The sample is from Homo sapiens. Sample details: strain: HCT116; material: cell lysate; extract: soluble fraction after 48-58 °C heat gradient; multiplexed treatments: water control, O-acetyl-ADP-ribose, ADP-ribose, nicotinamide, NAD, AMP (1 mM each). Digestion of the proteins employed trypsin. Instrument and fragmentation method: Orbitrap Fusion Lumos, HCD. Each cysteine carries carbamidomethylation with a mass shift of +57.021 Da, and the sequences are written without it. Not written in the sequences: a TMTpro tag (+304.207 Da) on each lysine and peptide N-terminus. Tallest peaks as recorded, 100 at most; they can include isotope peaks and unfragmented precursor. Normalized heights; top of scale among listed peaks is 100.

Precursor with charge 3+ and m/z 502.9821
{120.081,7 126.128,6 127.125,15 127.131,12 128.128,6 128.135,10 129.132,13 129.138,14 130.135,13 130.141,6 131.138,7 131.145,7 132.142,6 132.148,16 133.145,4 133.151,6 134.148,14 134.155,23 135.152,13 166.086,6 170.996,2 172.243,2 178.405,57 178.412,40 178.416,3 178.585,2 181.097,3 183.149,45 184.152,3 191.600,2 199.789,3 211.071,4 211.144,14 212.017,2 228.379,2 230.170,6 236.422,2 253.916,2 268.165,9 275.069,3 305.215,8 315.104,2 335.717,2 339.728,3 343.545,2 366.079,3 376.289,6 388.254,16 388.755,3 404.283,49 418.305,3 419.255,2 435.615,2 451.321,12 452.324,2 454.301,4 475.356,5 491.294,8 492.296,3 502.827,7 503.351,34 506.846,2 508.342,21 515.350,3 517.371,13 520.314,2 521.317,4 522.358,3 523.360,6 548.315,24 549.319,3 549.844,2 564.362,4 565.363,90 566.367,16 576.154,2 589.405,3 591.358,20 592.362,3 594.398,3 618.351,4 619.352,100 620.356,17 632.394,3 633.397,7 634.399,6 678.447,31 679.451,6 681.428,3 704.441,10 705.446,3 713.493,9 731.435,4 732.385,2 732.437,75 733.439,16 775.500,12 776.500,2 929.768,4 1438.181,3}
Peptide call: WGALPLGGK
ID confidence: almost certain
Formula: C59[13C]14H117N13[15N]4O16
Monoisotopic mass: 1505.9215 Da
Mass error: +1.9 ppm
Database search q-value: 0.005
Taxon: Homo sapiens
Precursor neutral mass: 1505.924 Da
Termini: one end was not made by the enzyme
Order not fixed by the main ion series: none
Fragment ions:
619.352 b3
565.363 y3
732.437 b4
183.149 internal LP-CO
678.447 y4
548.315 b2
134.155 tag reporter
508.342 y2
591.358 a3
620.356 b3 isotope
388.254 y5^2+
733.439 b4 isotope
132.148 tag reporter
566.367 y3 isotope
127.125 tag reporter
211.144 internal LP
134.148 tag reporter
129.138 tag reporter
130.135 tag reporter
135.152 tag reporter
129.132 tag reporter
775.500 y5
451.321 y1
127.131 tag reporter
704.441 a4
128.135 tag reporter
268.165 internal PLG
491.294 b1
305.215 tag ion
131.138 tag reporter
131.145 tag reporter
130.141 tag reporter
133.151 tag reporter
126.128 tag reporter
132.142 tag reporter
128.128 tag reporter
679.451 y4 isotope
133.145 tag reporter
549.319 b2 isotope
592.362 a3 isotope
492.296 b1 isotope
388.755 y5^2+ isotope
705.446 a4 isotope
339.728 y4^2+
184.152 internal LP-CO isotope
776.500 y5 isotope
452.324 y1 isotope